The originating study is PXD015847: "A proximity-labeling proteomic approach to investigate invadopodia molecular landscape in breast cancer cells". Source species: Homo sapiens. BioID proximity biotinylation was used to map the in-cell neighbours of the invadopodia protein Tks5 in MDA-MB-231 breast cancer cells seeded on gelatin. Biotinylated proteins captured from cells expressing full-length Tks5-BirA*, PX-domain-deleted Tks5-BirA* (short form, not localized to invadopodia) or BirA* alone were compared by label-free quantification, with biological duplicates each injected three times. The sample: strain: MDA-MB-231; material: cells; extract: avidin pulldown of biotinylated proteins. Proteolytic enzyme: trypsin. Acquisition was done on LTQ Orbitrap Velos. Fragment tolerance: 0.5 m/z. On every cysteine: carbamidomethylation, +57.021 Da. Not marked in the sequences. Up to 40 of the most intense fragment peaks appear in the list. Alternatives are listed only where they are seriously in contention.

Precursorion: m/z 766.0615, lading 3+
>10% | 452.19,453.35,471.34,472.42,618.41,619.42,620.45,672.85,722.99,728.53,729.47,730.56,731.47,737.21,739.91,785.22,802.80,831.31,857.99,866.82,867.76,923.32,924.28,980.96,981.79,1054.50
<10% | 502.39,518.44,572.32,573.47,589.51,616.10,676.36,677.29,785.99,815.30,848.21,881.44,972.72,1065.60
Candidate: [Acetyl]-FFDLQMQLLDKFPIEGGQK
Reliability: 80%
Other candidates: another sequence or form (20%)
Ion assignments: b3 452.19, y9^2 502.39, y5 518.44, y12^2 672.85, b5-NH3 676.36, y7 728.53, y13^2 737.21, b12^2 785.22, y14^2 802.80, y15^2 866.82, y16^2 923.32, y17^2 980.96, y18^2 1054.50, b8 1065.60